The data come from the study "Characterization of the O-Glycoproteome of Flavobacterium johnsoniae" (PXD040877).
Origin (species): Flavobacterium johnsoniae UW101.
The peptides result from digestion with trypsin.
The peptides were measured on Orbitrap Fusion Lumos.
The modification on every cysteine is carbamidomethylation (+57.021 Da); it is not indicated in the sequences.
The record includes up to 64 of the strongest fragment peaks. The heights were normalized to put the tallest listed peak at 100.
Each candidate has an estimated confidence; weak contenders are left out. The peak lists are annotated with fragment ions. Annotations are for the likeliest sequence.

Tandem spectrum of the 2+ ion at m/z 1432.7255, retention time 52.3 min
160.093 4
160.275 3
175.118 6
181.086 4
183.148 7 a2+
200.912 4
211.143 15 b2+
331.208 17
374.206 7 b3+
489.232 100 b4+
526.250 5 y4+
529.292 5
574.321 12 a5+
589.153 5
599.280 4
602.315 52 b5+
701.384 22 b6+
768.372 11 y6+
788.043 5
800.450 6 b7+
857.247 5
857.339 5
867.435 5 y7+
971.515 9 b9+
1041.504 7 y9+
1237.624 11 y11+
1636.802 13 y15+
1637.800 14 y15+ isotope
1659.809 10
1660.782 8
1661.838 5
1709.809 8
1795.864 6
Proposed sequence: [Delta:H(2)C(2)]-LAYDLVVNGVGTPSTNPVSSVLESYEK 90%
Modifications: an acetaldehyde adduct on the N-terminus
Calculated monoisotopic mass: 2863.4491 Da
Error: -4.4 ppm
Bond coverage: 13 of 26
Source protein: 2,3-bisphosphoglycerate-independent phosphoglycerate mutase (gpmI, A5FJ26)
Residues: 198-224
Organism: Flavobacterium johnsoniae
Neutral mass: 2863.436 Da
Residues whose order the peaks leave open: L1-A2, N8-G9, V10-T12, P13-N16, P17-V18, L22-E23, S24-K27